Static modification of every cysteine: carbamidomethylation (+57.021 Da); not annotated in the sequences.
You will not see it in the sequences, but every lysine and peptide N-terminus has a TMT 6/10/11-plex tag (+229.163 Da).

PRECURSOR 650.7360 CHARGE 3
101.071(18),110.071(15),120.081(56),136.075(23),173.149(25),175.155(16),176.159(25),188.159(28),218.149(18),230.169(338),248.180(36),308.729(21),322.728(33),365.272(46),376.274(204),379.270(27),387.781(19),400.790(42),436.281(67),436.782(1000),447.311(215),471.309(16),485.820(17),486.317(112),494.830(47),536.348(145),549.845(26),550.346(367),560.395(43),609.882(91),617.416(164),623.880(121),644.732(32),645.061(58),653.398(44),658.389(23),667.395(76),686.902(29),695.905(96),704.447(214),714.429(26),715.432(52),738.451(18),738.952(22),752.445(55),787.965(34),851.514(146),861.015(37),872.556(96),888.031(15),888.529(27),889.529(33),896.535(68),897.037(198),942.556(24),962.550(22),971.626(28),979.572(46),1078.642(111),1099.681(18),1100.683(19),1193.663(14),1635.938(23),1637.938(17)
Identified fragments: {"101.071": "immonium Q", "120.081": "immonium F", "230.169": "cleaved tag", "322.728": "b2^2+", "376.274": "y1", "379.270": "b3^2+", "436.782": "b4^2+", "447.311": "y2", "486.317": "b5^2+", "550.346": "b6^2+", "560.395": "y3", "617.416": "y4", "623.880": "b7^2+", "644.732": "precursor-H2O^3+", "645.061": "precursor-NH3^3+", "658.389": "b8-H2O^2+", "667.395": "b8^2+", "686.902": "b9-H2O^2+", "695.905": "b9^2+", "704.447": "y5", "752.445": "b10^2+", "787.965": "b11^2+", "851.514": "y6", "872.556": "b4", "962.550": "y7-NH3", "971.626": "b5", "979.572": "y7", "1078.642": "y8", "1099.681": "b6", "1100.683": "b6 iso1", "1193.663": "y9"}
Proposed sequence: GKLDVQFSGLAK
P(correct): 99%
Alternatives: none
Modifications: only the fixed ones; Formula: C81[13C]12H155N18[15N]3O23; Precursor error: -2.9 ppm; Backbone bonds with an ion: 10 of 11; Species: Mus musculus; Observed mass: 1949.186 Da; Order not fixed by the main ion series: G1-K2

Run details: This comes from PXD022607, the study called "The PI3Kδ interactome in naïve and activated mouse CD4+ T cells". The material is from Mus musculus. Proteins were cut into peptides with trypsin. Measured on Q Exactive Plus (HCD).